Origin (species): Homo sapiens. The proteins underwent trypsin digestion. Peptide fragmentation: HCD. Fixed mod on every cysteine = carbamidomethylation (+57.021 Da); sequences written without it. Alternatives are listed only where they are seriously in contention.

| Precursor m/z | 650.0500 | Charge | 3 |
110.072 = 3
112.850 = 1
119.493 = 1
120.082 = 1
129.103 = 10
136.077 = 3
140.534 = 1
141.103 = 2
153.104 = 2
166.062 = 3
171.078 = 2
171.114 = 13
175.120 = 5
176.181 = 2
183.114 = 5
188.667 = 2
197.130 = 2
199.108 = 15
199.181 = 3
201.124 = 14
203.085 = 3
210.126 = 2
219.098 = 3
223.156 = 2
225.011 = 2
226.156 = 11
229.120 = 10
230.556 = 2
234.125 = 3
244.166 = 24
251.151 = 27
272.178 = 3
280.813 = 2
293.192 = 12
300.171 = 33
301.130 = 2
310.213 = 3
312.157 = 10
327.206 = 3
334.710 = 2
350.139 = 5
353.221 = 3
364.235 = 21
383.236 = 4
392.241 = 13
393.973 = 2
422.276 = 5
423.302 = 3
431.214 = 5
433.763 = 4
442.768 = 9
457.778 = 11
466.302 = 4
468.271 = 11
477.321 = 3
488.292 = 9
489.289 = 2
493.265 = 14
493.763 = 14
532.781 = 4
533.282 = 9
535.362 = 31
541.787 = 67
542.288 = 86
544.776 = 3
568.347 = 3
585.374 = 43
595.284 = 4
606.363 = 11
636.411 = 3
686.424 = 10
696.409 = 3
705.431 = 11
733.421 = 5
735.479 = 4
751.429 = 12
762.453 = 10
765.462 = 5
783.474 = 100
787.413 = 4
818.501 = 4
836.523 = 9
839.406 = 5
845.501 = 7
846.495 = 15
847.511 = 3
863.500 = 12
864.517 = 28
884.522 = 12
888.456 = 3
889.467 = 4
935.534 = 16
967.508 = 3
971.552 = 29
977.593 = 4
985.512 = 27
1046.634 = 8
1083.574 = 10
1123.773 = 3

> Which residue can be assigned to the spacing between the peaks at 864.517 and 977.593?
The observed gap, 113.076, agrees with the residue mass of leucine or isoleucine (L/I), 113.084.

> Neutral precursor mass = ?
From (m/z − 1.00728) × 3 we get 1947.128 Da.

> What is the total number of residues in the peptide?
The peptide is 18 residues long.

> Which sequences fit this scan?
EVTPKPVLISTPTPTIVR 90%

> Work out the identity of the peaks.
- 783.474: y_7
- 585.374: y_5
- 535.362: PKPVL internal
- 971.552: y_9
- 864.517: b_8
- 846.495: b_8-H2O
- 201.124: a_2
- 392.241: y_7 2+
- 293.192: y_5 2+
- 884.522: y_8
- 751.429: b_7
- 229.120: b_2
- 686.424: y_6
- 312.157: b_3-H2O
- 836.523: a_8
- 442.768: y_8 2+
- 1046.634: b_10-H2O
- 733.421: b_7-H2O
- 422.276: PKPV internal
- 765.462: y_7-H2O
- 175.120: y_1
- 433.763: y_8-H2O 2+
- 383.236: y_7-H2O 2+
- 977.593: b_9
- 568.347: y_5-NH3
- 327.206: TPK internal
- 310.213: PVL internal
- 334.710: y_6-H2O 2+

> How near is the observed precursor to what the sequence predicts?
Calculated m/z 650.0541 implies an error of -6.3 ppm.

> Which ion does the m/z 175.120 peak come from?
You are looking at y_1 at m/z 175.120, which corresponds to the last residue (R), charge 1+.